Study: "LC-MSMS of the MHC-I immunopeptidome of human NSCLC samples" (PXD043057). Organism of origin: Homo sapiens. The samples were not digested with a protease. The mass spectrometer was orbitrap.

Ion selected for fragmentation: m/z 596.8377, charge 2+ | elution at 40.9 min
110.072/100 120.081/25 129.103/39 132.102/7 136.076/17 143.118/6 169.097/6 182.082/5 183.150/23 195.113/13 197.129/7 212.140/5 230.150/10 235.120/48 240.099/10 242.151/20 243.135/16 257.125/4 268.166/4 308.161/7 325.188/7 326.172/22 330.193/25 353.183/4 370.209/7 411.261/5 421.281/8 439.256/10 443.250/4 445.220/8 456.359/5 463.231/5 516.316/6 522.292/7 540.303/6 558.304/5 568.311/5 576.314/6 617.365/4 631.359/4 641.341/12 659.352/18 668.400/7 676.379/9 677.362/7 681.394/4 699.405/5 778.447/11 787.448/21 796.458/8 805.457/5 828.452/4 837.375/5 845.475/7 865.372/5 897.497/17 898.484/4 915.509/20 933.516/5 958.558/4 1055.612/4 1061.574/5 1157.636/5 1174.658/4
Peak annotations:
y1 132.102
y7 845.475
y8 958.558
y9 1055.612
b2 235.120
b6 676.379
b8 933.516
b9 1061.574
y2-H2O 242.151
y2-NH3 243.135
y7-NH3 828.452
b3-H2O 330.193
b4-NH3 445.220
b5-NH3 558.304
b6-NH3 659.352
b7-NH3 787.448
b8-H2O 915.509
int TK-H2O 212.140
int TK 230.150
int PLN 325.188
imm. H 110.072
Suggested sequence: HPLNLTKEQL
Confidence: 99%
Other candidates: n/a
Molecular formula: C53H89N15O16
Matched intensity: 48%
Protein match: Phospholipid-transporting ATPase ABCA7 (ABCA7, Q8IZY2)
Residues: 1515-1524
Organism: Homo sapiens
Neutral mass: 1191.661 Da
Residues whose order the peaks leave open: N4-T6, K7-E8